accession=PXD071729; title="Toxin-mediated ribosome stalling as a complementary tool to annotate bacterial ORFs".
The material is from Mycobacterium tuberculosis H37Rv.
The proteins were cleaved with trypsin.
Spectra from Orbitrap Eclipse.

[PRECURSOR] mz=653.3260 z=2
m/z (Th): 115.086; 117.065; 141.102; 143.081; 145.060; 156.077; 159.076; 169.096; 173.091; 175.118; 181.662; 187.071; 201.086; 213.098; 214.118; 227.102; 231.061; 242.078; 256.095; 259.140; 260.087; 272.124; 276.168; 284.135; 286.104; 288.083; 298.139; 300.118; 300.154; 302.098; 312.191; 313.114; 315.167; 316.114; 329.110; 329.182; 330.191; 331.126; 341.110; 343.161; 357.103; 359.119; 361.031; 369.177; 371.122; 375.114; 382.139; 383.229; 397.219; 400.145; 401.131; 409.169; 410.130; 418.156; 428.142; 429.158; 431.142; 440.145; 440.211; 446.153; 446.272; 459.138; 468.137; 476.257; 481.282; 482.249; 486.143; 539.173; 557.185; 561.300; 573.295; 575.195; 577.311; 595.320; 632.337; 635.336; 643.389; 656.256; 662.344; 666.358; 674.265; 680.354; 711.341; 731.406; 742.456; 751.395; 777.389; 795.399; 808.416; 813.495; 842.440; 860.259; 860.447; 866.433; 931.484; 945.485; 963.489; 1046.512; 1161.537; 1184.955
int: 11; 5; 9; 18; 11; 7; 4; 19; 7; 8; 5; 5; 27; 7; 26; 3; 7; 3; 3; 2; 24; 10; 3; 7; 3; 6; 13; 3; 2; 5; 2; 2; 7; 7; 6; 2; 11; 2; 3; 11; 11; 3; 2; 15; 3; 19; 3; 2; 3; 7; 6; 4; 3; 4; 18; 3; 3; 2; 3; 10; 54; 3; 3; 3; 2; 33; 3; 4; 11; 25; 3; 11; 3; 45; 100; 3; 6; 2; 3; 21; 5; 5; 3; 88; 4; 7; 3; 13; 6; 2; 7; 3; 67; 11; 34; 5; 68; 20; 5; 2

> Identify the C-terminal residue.
H (histidine).

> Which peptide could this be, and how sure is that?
{"AAAEPAEAPTLAGH": "99%"}

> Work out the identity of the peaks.
156.077: y1
213.098: y2
284.135: y3
397.219: y4
595.320: y6
666.358: y7
795.399: y8
866.433: y9
963.489: y10
482.249: y10(2+)
143.081: b2
214.118: b3
343.161: b4
440.211: b5
577.311: y6-H2O
777.389: y8-H2O
945.485: y10-H2O
115.086: a2
315.167: a4
272.124: int. AAE
298.139: int. AEP
312.191: int. PTL
369.177: int. AAEP
383.229: int. APTL